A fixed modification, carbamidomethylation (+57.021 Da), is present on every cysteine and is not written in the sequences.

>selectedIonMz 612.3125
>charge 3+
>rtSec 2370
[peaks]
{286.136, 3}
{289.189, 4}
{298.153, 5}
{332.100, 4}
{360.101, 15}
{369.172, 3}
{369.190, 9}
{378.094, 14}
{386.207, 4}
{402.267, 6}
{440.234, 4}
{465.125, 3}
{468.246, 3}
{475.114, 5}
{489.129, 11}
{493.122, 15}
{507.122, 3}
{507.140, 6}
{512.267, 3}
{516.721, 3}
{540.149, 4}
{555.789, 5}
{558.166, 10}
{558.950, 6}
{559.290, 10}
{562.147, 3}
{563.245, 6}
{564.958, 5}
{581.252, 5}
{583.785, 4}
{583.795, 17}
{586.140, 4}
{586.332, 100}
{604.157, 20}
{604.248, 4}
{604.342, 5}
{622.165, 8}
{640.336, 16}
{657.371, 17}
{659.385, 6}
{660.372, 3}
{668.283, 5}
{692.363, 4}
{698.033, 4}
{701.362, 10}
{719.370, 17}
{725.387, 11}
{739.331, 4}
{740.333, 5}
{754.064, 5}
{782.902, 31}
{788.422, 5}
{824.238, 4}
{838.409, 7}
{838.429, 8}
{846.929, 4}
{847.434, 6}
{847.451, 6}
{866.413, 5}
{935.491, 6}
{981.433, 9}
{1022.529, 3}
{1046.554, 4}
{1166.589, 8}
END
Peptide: AAQDGLIGSSFEQDRLK
Reliability: confident
Elemental formula: C78H127N23O28
Calculated monoisotopic mass: 1833.9221 Da
Share of listed intensity explained: 24%
From protein: Chromosome partition protein Smc (NEF87_002809, A0ABY6HSN6)
Location: 102-118
Organism: Candidatus Lokiarchaeum
Precursor neutral mass: 1833.916 Da
Residues whose order the peaks leave open: G5-L6, G8-S9, Q13-K17
Annotation: 659.385 is y5 | 788.422 is y6 | 935.491 is y7 | 468.246 is y7 2+ | 1022.529 is y8 | 1166.589 is y10 | 583.795 is y10 2+ | 640.336 is y11 2+ | 725.387 is y13 2+ | 782.902 is y14 2+ | 846.929 is y15 2+ | 564.958 is y15 3+ | 386.207 is y6-NH3 2+ | 838.409 is y15-NH3 2+ | 847.434 is y15 2+ 13C

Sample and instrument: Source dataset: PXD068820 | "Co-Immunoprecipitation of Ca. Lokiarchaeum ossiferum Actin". Organism of origin: Candidatus Lokiarchaeum ossiferum. Conditions of this sample: material: formaldehyde-crosslinked cell lysate; treatment: anti-Lokiactin antibody pull-down; extract: immunoprecipitation, on-bead digest. For digestion, trypsin was used. Acquisition was done on timsTOF HT.